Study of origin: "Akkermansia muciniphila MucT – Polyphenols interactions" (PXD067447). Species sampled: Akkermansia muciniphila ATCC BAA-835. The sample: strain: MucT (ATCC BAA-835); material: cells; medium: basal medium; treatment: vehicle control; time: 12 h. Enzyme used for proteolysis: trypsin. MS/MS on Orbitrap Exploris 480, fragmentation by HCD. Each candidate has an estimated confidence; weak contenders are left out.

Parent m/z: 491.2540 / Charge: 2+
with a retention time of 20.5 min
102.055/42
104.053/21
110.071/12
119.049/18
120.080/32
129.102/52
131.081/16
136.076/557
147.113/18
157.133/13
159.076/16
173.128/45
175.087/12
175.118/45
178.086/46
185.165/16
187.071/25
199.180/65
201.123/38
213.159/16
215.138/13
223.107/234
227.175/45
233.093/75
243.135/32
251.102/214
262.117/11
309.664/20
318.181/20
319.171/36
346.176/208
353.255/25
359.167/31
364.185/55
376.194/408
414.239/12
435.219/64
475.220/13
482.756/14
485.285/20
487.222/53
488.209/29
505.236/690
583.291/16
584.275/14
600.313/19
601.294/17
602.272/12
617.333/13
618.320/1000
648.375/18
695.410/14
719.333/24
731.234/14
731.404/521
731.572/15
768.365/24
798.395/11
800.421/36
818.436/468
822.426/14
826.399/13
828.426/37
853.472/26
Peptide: YSILEGGSR (confidence 0.99)
Modifications: none
Mass error: +0.8 ppm
Matched intensity: 88%
Bonds covered: 7 of 8
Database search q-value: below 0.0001
Protein match: Sulfatase (Amuc_0121, B2ULS2)
Protein's organism: Akkermansia muciniphila
Measured neutral mass: 980.493 Da
Residues the ladder does not order: G7-S8
Ion assignments:
102.055,imm E
136.076,imm Y
159.076,internal EG-CO
173.128,internal SI-CO
175.118,y1
187.071,internal EG
199.180,internal IL-CO
201.123,internal SI
215.138,internal LE-CO
223.107,a2
227.175,internal IL
233.093,b2-H2O
243.135,internal LE
251.102,b2
309.664,y6 2+
319.171,y3
346.176,b3-H2O
359.167,y4-NH3
364.185,b3
376.194,y4
487.222,y5-H2O
488.209,y5-NH3
505.236,y5
600.313,y6-H2O
601.294,y6-NH3
618.320,y6
731.404,y7
800.421,y8-H2O
818.436,y8